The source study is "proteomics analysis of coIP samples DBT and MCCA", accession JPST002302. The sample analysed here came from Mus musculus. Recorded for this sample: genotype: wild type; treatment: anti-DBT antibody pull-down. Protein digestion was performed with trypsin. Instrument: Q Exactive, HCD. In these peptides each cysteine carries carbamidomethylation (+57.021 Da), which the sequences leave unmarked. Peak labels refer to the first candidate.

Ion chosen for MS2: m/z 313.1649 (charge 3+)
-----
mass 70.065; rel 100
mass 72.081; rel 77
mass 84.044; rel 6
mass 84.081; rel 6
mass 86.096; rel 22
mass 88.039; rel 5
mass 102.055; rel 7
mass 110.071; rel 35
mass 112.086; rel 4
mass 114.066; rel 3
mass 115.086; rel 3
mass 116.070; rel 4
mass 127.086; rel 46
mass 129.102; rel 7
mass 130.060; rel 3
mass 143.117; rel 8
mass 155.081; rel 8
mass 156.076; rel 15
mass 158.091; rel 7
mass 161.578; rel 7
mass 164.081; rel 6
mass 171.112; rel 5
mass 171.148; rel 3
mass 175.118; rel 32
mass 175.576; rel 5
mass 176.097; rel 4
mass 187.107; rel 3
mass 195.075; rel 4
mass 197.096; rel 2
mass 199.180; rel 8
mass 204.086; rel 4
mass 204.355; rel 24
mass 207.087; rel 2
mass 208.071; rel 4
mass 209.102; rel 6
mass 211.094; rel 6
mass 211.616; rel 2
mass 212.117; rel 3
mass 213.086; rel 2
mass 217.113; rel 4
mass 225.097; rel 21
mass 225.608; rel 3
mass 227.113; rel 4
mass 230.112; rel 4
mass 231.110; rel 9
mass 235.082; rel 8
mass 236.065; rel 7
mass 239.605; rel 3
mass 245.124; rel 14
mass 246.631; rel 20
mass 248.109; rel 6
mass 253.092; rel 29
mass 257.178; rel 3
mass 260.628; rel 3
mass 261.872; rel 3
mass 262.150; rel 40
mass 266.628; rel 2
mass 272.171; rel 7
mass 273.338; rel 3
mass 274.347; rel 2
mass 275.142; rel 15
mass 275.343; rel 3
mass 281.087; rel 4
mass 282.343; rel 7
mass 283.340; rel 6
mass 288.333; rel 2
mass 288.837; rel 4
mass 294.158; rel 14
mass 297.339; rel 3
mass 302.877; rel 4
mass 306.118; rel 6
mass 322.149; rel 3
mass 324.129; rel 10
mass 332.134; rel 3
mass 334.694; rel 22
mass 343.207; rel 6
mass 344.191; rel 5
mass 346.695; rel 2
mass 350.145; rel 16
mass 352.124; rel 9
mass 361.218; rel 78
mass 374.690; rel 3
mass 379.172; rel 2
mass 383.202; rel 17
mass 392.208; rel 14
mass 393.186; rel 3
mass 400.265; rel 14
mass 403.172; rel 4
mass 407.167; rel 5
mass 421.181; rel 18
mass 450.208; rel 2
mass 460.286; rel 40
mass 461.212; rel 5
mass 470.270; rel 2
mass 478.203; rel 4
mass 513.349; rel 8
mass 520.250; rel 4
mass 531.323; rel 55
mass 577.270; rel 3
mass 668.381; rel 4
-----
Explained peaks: 175.118 (y1) | 361.218 (y3) | 531.323 (y5) | 383.202 (y7(2+)) | 407.167 (b4) | 520.250 (b5) | 577.270 (b6) | 158.091 (y1-NH3) | 343.207 (y3-H2O) | 344.191 (y3-NH3) | 374.690 (y7-NH3(2+)) | 155.081 (b2-H2O) | 72.081 (immonium V) | 86.096 (immonium L/I) | 112.086 (immonium R-NH3)
Best candidate: ATSM(ox)LGSVR
ID confidence: low
Other candidates: n/a